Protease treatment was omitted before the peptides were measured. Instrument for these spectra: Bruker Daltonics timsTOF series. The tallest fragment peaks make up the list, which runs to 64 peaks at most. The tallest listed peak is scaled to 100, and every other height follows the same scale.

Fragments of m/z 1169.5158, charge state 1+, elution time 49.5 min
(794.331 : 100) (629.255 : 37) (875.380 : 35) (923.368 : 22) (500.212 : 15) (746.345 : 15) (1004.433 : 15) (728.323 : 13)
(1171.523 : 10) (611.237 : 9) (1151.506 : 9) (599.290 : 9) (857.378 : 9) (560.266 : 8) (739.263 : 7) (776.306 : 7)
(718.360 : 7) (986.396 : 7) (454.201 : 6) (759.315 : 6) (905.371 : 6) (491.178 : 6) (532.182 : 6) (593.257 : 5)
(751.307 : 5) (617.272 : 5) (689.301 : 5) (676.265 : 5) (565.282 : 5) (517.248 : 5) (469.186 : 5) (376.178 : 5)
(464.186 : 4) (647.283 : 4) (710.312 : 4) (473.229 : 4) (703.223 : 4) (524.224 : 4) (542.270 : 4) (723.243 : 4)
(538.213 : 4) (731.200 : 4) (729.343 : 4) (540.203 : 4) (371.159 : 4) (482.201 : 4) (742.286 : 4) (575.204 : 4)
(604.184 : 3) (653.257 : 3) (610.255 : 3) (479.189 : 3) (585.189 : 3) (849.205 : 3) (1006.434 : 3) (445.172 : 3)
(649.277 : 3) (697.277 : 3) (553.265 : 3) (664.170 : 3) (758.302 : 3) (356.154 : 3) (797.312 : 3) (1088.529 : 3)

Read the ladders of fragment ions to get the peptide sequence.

The precursor ion (m/z 1169.5158, charge 1+) has a neutral mass of 1168.509 Da.

y ions: C-terminus first, starting mass water plus a proton (19.018):
y ion 610.255: +591.237 = an unread stretch
y ion 697.277: +87.022 = S
y ion 794.331: +97.054 = P
y ion 923.368: +129.037 = E
Going from the last y ion to the whole peptide (MH+): 246.15 = possibly F + V (order not shown)

The b series is read from the N-terminus and starts from a proton (1.007):
b ion 376.178: +375.171 = an unread stretch
b ion 473.229: +97.051 = P
b ion 560.266: +87.037 = S
b ion 746.345: +186.079 = W
b ion 875.380: +129.035 = E
b ion 1004.433: +129.053 = E
From the last b ion up to MH+ less water: 147.07 = F

Together the steps give <246.15>EPSWEEF, with each open stretch written as its mass.

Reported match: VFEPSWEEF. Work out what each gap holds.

Gap 246.15 -> VF (246.137)
Calculated mass 1168.508 Da; observed 1168.509 Da.

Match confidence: 0.99
Marked peaks: 610.255 y4, 697.277 y5, 794.331 y6, 923.368 y7, 376.178 b3, 473.229 b4, 560.266 b5, 746.345 b6, 875.380 b7, 1004.433 b8, 776.306 y6-18, 905.371 y7-18, 542.270 b5-18, 728.323 b6-18, 857.378 b7-18, 986.396 b8-18, 718.360 a6, 1151.506 precursor-18, 445.172 int. WEE, 500.212 int. EPSW, 629.255 int. PSWEE